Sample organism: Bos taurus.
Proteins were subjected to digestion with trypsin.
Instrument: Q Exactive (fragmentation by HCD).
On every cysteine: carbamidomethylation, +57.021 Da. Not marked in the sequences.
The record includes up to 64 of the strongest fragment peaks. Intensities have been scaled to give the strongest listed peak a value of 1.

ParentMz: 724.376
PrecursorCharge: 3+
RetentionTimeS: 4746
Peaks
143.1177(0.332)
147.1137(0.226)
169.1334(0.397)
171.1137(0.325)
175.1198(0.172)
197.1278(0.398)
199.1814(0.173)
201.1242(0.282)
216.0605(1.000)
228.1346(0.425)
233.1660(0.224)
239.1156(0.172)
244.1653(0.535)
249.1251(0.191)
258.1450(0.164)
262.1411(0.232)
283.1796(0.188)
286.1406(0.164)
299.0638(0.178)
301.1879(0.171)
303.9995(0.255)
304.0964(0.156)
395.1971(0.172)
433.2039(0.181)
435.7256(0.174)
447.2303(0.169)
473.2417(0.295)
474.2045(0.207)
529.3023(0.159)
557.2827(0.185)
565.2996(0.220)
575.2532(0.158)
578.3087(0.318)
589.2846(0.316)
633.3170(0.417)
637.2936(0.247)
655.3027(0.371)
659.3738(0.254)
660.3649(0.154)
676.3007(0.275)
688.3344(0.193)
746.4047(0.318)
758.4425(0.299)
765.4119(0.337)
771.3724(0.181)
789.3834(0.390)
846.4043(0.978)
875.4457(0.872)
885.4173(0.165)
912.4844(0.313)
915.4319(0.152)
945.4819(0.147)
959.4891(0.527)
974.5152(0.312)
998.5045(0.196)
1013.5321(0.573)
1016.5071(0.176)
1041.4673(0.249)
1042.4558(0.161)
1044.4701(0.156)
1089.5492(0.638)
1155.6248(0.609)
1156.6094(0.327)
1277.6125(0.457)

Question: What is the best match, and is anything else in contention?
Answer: IM[Oxidation]DQALTVGAPVIGLNDSGGAR (99%)

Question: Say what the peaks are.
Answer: 175.1198 is y1, 197.1278 is b2-CH4SO, 258.1450 is internal TVG, 395.1971 is y8²⁺, 447.2303 is y5, 575.2532 is b5, 578.3087 is y12²⁺, 676.3007 is y7, 688.3344 is b6, 771.3724 is b7-H2O, 789.3834 is b7, 846.4043 is y9, 945.4819 is b9, 959.4891 is y10, 998.5045 is b10-H2O, 1016.5071 is b10, 1155.6248 is y12
Likely co-fragmented peptide: VAGMDVELTVEER, 2+, precursor 724.36. Ions: 171.1137 is b2, 228.1346 is b3, 433.2039 is y3, 474.2045 is b5, 633.3170 is y5, 746.4047 is y6, 875.4457 is y7, 974.5152 is y8, 1089.5492 is y9, 1277.6125 is y11